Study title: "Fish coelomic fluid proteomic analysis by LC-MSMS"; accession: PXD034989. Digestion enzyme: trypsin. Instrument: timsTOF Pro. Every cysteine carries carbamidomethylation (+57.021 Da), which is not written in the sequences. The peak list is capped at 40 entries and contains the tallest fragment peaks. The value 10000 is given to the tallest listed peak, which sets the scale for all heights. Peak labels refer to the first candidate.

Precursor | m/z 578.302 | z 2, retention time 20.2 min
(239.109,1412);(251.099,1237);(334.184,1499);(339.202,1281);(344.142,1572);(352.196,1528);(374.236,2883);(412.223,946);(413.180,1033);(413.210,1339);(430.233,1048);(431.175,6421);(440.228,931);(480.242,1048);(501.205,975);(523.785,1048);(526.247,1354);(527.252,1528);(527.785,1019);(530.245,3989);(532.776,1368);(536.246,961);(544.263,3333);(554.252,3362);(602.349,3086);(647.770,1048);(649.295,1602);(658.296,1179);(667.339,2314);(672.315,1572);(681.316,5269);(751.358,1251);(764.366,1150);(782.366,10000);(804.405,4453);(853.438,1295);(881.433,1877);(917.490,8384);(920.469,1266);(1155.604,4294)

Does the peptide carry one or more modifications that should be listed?
No modification to report.

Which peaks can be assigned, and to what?
y3 374.236; y5 602.349; y7 804.405; y8 917.490; b3 352.196; b5 554.252; b6 667.339; b7 782.366; b8 881.433; b3-H2O 334.184; b5-H2O 536.246; a8 853.438; prec 1155.604; int(DLD) 344.142; int(SDLD) 431.175

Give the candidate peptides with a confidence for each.
THLSDLDVQK [confident]

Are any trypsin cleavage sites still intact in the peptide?
Count: 0.